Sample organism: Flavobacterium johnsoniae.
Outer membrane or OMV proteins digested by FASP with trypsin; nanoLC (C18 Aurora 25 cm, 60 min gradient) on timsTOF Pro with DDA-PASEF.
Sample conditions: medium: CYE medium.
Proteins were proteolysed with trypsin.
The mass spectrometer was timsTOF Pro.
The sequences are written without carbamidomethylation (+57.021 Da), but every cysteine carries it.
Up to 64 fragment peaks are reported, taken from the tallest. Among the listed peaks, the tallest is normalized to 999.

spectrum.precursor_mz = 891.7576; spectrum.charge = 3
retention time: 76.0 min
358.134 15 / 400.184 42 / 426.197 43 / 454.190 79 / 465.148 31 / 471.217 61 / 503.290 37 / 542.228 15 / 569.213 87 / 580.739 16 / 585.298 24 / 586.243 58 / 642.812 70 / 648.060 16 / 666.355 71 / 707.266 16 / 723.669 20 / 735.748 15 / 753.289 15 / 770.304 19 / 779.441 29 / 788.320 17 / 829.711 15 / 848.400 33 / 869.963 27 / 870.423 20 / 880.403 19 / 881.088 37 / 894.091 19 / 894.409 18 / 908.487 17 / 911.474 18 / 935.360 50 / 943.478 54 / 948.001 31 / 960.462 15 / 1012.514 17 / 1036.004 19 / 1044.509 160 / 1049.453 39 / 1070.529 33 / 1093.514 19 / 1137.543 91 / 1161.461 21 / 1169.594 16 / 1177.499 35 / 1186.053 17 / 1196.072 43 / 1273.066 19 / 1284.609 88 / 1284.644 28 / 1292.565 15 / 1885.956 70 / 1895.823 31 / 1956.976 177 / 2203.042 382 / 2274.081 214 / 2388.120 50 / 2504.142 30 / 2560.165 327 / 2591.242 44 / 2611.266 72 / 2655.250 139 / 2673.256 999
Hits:
* LGDNADMAM[+15.9949]IELVDFNELYNGGKK, 0.99
Precursor error: +1.8 ppm
Matched intensity: 80%
Bonds covered: 15 of 23
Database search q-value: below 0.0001
Organism: Flavobacterium johnsoniae
Order not shown by the fragments: G2-D3, I10-E11, L12-V13, F15-N16, N20-K24
Interpreted peaks: {"358.13": "int GDNA", "400.18": "b4", "454.19": "b5-NH3", "465.15": "int DMAM[+15.9949]", "471.22": "b5", "503.29": "y5", "569.21": "b6-NH3", "585.30": "y10++", "586.24": "b6", "642.81": "y11++", "666.36": "y6", "770.30": "b8-H2O", "779.44": "y7", "788.32": "b8", "869.96": "y15++", "870.42": "parent-CH4SO+++", "908.49": "y8", "911.47": "y16-CH4SO++", "935.36": "b9", "943.48": "y16++", "1012.51": "y18-CH4SO++", "1036.00": "y18-NH3++", "1044.51": "y18++", "1093.51": "y19-NH3++", "1137.54": "y20++", "1169.59": "y10", "1177.50": "b11", "1186.05": "y21-NH3++", "1284.61": "y11", "1885.96": "y16", "1956.98": "y17", "2203.04": "y19", "2274.08": "y20", "2388.12": "y21", "2560.17": "y23", "2673.26": "parent"}